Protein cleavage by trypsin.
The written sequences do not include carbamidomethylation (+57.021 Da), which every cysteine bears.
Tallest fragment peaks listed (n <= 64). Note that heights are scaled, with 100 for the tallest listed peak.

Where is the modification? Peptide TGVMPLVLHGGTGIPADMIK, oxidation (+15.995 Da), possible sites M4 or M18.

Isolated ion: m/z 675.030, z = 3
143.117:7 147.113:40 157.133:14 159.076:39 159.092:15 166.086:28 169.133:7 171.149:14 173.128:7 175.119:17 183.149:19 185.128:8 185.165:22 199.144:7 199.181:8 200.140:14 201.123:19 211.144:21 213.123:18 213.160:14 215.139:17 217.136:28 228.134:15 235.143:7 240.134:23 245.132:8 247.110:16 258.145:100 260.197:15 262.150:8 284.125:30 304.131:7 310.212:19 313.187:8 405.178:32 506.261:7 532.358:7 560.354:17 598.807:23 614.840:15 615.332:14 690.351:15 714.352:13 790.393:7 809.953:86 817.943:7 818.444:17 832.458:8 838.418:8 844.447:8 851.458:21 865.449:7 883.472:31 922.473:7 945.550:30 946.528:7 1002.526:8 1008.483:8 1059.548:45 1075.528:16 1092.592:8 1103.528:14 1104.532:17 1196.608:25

The answer is M4, corresponding to TGVM(ox)PLVLHGGTGIPADMIK. The signal assigned to b4 at 405.178, y16^2+ at 809.953 and y11 at 1059.548 is compatible with M4 and not with M18.

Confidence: 99%
Identified fragments:
147.113 y1
260.197 y2
506.261 y4
1002.526 y10
1059.548 y11
1196.608 y12
598.807 y12^2+
809.953 y16^2+
883.472 y17^2+
159.076 b2
258.145 b3
405.178 b4
240.134 b3-H2O
183.149 PL-CO internal
185.165 LV-CO internal
211.144 PL internal
213.160 LV internal
217.136 MI-CO internal
245.132 MI internal
247.110 VM(ox) internal
284.125 PAD internal
304.131 GVM(ox) internal
310.212 PLV internal
560.354 PLVLH internal